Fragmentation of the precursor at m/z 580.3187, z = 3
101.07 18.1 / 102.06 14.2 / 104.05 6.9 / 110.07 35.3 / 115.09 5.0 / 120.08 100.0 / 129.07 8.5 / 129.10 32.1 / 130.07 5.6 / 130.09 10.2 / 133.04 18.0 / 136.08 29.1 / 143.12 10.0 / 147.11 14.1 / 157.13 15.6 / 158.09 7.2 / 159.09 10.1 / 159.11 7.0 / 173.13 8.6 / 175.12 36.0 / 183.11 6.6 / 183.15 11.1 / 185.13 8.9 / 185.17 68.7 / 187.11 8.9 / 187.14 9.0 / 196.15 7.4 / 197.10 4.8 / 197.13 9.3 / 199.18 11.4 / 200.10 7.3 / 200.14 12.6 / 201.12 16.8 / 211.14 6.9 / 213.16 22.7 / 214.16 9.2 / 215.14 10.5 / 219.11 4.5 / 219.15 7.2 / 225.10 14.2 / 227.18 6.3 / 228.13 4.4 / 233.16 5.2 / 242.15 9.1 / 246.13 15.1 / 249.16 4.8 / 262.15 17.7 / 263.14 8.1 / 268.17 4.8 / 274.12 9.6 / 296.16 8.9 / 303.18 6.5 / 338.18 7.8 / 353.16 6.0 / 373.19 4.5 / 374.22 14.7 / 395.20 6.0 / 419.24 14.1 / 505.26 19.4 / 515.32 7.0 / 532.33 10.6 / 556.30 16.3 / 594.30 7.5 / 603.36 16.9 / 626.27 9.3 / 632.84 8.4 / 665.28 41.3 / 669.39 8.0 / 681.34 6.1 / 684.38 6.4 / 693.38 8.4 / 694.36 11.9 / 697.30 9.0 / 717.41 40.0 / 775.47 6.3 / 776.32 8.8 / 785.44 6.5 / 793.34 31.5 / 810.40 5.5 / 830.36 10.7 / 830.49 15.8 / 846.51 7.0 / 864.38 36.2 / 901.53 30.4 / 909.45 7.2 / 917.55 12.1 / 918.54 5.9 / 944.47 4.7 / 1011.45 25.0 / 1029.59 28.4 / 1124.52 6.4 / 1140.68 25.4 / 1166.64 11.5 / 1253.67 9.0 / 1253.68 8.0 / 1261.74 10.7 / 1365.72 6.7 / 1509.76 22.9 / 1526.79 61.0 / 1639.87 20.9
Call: VLC[+57.0215]ISHQALNALRPF
Estimated probability: 99%
Modified residues: carbamidomethylation on C3 | Precursor mass error: -0.3 ppm | Explained intensity: 40% | Bonds covered: 13 of 14 | Protein match: Amidinotransferase (Tb04.2L9.440, Q581V1) | Residues: 295-309 | Species: Trypanosoma brucei | Observed mass: 1737.934 Da | Order not shown by the fragments: P14-F15
Assigned peaks: 120.08 imm(F), 185.17 a2, 1526.79 y13, 717.41 y6, 110.07 imm(H), 901.53 y8, 1029.59 y9, 1509.76 y13-NH3, 213.16 b2, 1639.87 y14, 101.07 imm(Q), 133.04 imm(C(cam)), 603.36 y5, 830.49 y7, 419.24 y3, 1166.64 y10, 532.33 y4, 1253.67 y11, 263.14 y2, 338.18 int. ISH, 909.45 b8, 353.16 int. SHQ, 373.19 b3

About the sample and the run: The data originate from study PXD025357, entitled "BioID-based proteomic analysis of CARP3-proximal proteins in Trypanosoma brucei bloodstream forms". Species of origin: Trypanosoma brucei. Sample conditions: material: cells; time: bloodstream form. Cleavage enzyme: trypsin. For these measurements the instrument was Q Exactive. Peaks come from MaxQuant's processed lists, in which most multiply charged fragments are given as 1+.